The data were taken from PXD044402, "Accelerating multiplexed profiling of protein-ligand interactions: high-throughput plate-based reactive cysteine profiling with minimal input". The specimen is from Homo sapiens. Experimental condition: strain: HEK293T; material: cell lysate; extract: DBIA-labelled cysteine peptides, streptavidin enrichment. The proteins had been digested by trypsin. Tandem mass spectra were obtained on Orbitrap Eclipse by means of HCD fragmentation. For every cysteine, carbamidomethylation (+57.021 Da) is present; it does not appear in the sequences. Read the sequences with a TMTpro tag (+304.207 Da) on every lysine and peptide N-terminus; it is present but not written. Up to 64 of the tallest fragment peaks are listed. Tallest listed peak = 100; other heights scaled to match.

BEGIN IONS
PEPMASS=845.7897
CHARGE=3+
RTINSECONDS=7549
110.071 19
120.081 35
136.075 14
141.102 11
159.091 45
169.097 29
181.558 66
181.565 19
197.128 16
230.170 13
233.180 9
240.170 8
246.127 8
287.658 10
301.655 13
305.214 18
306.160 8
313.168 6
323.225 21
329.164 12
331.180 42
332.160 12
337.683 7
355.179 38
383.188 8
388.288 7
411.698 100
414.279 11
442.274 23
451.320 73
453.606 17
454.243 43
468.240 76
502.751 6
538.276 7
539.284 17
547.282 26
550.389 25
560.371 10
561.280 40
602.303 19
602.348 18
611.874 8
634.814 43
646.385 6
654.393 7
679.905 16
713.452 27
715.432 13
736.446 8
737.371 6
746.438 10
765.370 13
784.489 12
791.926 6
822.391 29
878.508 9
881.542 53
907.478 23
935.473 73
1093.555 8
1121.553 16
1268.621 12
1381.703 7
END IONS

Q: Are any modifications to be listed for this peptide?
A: No, there is none to report.

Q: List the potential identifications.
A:
#1 HCYGLWFICLPAYVK (almost certain, 99%)

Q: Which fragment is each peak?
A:
110.071 imm H
120.081 imm F
136.075 imm Y
141.102 int. PA-CO
159.091 imm W
169.097 int. PA
301.655 b2^2
305.214 cleaved tag
332.160 int. PAY
383.188 b3^2
411.698 b4^2
414.279 a1
442.274 b1
451.320 y1
468.240 b5^2
550.389 y2
561.280 b6^2
602.303 b2
634.814 b7^2
713.452 y3
737.371 a3
765.370 b3
784.489 y4
822.391 b4
881.542 y5
907.478 a5
935.473 b5
1093.555 a6
1121.553 b6
1268.621 b7
1381.703 b8

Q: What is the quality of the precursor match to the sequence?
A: Using the theoretical m/z of 845.7894, one obtains an error of +0.4 ppm.

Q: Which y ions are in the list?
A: y1, y2, y3, y4 and y5.

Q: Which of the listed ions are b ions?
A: b1, b2, b3, b4, b5, b6, b7 and b8.

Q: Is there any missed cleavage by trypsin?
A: Missed cleavages: none.